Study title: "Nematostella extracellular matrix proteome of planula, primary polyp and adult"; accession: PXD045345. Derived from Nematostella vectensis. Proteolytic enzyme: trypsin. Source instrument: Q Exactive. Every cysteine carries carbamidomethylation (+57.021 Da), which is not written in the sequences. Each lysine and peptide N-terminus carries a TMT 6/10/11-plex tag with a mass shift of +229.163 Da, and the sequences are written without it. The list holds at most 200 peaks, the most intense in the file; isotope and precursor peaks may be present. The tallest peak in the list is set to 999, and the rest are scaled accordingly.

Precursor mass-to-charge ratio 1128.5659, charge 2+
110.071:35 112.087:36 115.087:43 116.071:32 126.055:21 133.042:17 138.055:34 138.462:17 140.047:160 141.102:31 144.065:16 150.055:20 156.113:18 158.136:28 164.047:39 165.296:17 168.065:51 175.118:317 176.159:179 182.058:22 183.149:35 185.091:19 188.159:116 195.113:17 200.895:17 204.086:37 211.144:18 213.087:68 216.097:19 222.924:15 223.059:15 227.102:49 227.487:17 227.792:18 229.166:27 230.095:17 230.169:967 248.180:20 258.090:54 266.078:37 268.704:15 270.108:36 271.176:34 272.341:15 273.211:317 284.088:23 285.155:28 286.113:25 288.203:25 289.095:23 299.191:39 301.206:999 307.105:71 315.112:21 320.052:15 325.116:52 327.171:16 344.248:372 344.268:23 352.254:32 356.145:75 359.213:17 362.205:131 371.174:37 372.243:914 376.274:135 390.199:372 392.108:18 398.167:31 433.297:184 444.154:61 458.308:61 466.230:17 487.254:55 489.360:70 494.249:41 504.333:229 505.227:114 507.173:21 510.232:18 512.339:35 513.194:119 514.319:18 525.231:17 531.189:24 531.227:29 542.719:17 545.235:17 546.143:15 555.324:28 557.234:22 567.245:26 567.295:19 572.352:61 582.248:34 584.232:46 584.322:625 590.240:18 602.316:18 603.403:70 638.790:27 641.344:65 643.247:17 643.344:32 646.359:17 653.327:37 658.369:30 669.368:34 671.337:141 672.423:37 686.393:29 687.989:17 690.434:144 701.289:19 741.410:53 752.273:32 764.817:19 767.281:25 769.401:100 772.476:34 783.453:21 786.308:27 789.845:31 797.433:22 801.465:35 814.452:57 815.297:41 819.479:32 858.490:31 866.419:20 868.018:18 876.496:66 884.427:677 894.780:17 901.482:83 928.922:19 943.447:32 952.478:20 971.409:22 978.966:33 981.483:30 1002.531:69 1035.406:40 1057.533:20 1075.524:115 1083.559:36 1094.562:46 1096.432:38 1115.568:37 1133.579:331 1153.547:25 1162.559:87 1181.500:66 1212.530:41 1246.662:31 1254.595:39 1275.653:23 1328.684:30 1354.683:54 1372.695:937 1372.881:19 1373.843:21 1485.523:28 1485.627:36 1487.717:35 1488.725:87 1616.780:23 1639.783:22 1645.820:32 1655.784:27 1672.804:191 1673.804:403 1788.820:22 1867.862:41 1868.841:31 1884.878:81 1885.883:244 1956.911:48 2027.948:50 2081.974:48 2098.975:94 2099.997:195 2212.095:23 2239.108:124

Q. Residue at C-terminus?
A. Arginine (R)

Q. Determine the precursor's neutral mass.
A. It comes to 2255.117 Da, via (m/z − 1.00728) × 2.

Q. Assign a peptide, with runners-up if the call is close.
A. AAPDGQDPLCTSQNNGLLR (0.99)

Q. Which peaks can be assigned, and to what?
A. 112.087 imm R-17 | 133.042 imm C(cam) | 175.118 y1 | 183.149 internal-PL-28 | 185.091 internal-PD-28 | 211.144 internal-PL | 213.087 internal-PD | 216.097 internal-SQ | 230.169 whole tag | 270.108 internal-PDG | 271.176 y2-17 | 273.211 a1 | 285.155 internal-NGL | 286.113 internal-NNG | 288.203 y2 | 301.206 b1 | 344.248 a2 | 371.174 internal-PLC | 372.243 b2 | 398.167 internal-PDGQ | 458.308 y4 | 513.194 internal-PDGQD | 555.324 y5-17 | 572.352 y5 | 584.322 b4 | 641.344 b5 | 669.368 y6-17 | 686.393 y6 | 741.410 a6 | 769.401 b6 | 814.452 y7 | 866.419 b7-18 | 884.427 b7 | 901.482 y8 | 981.483 b8 | 1002.531 y9 | 1094.562 b9 | 1162.559 y10 | 1254.595 b10 | 1275.653 y11 | 1354.683 y12-18 | 1372.695 y12 | 1487.717 y13 | 1655.784 y15-17 | 1672.804 y15 | 1867.862 y17-17 | 1884.878 y17

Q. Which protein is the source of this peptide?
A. LamG-like jellyroll fold domain-containing protein (NEMVEDRAFT_v1g238642, A7RIY7), residues 24 to 42.

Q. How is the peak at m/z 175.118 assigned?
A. m/z 175.118 is labelled y1, which refers to the last residue (R), charge 1+.

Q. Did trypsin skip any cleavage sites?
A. There are none.

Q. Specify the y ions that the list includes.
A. y1, y2, y4, y5, y6, y7, y8, y9, y10, y11, y12, y13, y15 and y17.